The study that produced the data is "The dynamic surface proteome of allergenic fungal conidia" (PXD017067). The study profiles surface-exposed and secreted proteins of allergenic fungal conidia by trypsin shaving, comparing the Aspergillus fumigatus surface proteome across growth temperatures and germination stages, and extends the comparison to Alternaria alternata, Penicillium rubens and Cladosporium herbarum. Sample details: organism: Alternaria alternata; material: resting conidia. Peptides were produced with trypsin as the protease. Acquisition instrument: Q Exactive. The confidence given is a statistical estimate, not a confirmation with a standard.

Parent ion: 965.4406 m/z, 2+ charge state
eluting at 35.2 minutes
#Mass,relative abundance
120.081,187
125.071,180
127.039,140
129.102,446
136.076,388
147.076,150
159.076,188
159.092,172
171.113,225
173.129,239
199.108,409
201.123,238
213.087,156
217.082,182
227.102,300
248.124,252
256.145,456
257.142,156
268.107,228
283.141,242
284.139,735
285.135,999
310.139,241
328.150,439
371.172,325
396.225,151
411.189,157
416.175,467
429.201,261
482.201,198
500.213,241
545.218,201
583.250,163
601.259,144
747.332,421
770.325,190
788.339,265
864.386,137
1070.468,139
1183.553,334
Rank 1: FHMEKDPANIPWSETGA
Est. probability: 99%
Runners-up: n/a
Modifications: none
Elemental formula: C86H124N22O27S
Theoretical neutral mass: 1928.8727 Da
Error: -3.1 ppm
Explained intensity: 45%
Backbone bonds with an ion: 8 of 16
Neutral mass: 1928.867 Da
Specificity: one end was not made by the enzyme
Stretches of unproven order: F1-H2, K5-D6, P7-N9, P11-E14, G16-A17
Fragment matches:
147.08: y2
248.12: y3
747.33: y7
285.14: b2
416.18: b3
545.22: b4
788.34: b6
1070.47: b9
1183.55: b10
770.33: b6-H2O
257.14: a2
283.14: internal-PAN
371.17: internal-PWS
396.23: internal-PANI
500.21: internal-PWSE
601.26: internal-PWSET
120.08: F immonium
159.09: W immonium